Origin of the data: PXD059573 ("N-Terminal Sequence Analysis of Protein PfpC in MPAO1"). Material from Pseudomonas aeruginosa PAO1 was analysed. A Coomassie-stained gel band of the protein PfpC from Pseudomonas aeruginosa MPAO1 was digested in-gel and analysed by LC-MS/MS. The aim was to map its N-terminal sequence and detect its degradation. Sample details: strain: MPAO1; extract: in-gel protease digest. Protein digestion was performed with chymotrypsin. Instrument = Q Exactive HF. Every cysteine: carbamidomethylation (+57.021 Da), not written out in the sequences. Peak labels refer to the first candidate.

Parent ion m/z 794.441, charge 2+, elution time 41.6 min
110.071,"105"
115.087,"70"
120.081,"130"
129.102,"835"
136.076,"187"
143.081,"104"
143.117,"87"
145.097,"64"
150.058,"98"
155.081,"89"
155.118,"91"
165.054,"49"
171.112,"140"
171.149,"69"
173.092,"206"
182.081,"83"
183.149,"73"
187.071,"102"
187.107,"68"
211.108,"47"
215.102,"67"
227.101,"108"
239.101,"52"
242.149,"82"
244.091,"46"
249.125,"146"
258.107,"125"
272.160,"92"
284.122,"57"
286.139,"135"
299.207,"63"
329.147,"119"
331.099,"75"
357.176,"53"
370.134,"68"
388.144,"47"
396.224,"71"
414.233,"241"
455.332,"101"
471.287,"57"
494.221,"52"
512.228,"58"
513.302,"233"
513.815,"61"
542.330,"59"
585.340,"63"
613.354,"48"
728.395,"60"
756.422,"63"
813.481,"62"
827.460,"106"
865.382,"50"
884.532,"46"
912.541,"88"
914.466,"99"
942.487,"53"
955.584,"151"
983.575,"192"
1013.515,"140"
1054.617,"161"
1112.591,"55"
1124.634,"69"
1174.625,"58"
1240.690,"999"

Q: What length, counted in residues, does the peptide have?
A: The peptide has 16 residues.

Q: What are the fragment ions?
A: 150.058 [y(1) +M], 249.125 [y(2) +V], 299.207 [b(3) +KVA], 414.233 [b(4) +D], 513.302 [b(5) +V], 813.481 [b(8) +KTA], 912.541 [b(9) +V], 983.575 [b(10) +A], 1054.617 [b(11) +A], 1240.690 [b(13) +AD], 396.224 [b(4)-18], 955.584 [a(10)], 242.149 [int AVA], 258.107 [int AAD], 272.160 [int TAV], 286.139 [int VAD], 329.147 [int AAAD], 357.176 [int AADV]

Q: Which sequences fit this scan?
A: KVADVKTAVAAADVVM 0.99

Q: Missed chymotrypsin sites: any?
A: No, none.

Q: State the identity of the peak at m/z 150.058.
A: m/z 150.058 is labelled y(1), which refers to the last residue (M), charge 1+.